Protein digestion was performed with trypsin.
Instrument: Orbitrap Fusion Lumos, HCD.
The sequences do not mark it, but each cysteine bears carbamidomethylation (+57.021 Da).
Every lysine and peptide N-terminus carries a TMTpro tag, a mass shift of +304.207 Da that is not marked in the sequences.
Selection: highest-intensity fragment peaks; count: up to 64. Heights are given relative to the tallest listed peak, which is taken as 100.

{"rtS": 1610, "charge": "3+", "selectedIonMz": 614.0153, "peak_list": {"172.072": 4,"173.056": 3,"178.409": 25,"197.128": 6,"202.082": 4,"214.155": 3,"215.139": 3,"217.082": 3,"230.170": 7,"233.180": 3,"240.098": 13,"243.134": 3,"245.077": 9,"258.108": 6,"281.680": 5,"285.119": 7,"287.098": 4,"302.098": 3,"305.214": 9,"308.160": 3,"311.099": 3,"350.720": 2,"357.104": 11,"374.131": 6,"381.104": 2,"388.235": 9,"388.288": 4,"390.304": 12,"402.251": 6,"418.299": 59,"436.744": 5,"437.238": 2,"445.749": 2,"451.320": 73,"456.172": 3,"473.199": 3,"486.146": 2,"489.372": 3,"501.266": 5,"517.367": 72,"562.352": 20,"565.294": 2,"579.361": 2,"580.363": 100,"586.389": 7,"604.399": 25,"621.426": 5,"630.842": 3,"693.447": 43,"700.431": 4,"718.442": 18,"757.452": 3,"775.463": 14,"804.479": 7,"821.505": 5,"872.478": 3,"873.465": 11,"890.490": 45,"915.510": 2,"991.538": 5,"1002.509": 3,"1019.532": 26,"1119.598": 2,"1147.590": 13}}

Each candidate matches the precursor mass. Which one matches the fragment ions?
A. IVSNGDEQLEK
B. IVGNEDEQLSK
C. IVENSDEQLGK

Result: A, IVSNGDEQLEK. The b and y ions that match come to 12 for A, 3 for B and 4 for C.

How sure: 0.99
Peak annotations:
internal NG: 172.07
internal GD: 173.06
internal SN: 202.08
internal LE-CO: 215.14
internal DE-CO: 217.08
internal EQ-H2O: 240.10
internal LE: 243.13
internal DE: 245.08
internal EQ: 258.11
y2-H2O²⁺: 281.68
internal NGD: 287.10
internal GDE: 302.10
whole tag: 305.21
internal SNGD: 374.13
a1: 390.30
y4-H2O²⁺: 402.25
b1: 418.30
y1: 451.32
a2: 489.37
b2: 517.37
y2-H2O: 562.35
y2: 580.36
b3-H2O: 586.39
b3: 604.40
y3: 693.45
b4-H2O: 700.43
b4: 718.44
b5-H2O: 757.45
b5: 775.46
y4-NH3: 804.48
y4: 821.51
b6-H2O: 872.48
b6-NH3: 873.47
b6: 890.49
a7: 991.54
b7-NH3: 1002.51
b7: 1019.53
a8: 1119.60
b8: 1147.59